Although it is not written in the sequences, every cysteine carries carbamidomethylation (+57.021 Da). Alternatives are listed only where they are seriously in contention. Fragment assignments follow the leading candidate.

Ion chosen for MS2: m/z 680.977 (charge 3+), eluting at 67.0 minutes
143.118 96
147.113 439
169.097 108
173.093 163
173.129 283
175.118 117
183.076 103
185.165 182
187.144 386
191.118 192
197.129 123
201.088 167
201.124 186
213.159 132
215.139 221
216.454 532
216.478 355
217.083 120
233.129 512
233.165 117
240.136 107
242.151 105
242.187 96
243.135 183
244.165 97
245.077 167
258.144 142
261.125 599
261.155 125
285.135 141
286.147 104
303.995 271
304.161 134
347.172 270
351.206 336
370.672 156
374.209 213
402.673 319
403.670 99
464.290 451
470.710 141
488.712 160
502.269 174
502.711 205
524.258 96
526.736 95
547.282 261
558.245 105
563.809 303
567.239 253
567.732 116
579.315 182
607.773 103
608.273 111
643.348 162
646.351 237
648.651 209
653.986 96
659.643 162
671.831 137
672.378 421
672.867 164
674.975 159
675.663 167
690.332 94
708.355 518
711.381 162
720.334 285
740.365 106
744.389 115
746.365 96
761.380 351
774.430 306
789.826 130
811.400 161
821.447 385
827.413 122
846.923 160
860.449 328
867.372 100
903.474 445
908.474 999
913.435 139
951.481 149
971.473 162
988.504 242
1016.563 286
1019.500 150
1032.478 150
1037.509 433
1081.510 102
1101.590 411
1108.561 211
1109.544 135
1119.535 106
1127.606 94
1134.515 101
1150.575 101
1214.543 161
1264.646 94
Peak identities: [(147.113, "y1"), (351.206, "y3"), (464.290, "y4"), (579.315, "y5"), (708.355, "y6"), (821.447, "y7"), (908.474, "y8"), (1037.509, "y9"), (1108.561, "y10"), (285.135, "b2"), (402.673, "b6^2"), (502.711, "b8^2"), (567.239, "b9^2"), (1019.500, "y9-18"), (659.643, "precursor-64^3"), (674.975, "precursor-18^3")]
ID: HFKM[+15.9949]EDEAESLEDLGFK
How sure: 99%
Calculated monoisotopic mass: 2039.9146 Da; Cleavages seen: 11 of 16; Source protein: Fibrinogen alpha chain (FGA, P02672); Residues: 569-585; Order not fixed by the main ion series: H1-F2, K3-D6, G15-F16

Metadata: In terms of species, the sample is from Bos taurus. The sample: material: testes parenchyma. Digestion protease: trypsin. The mass spectrometer used was Q Exactive, with HCD as the fragmentation method.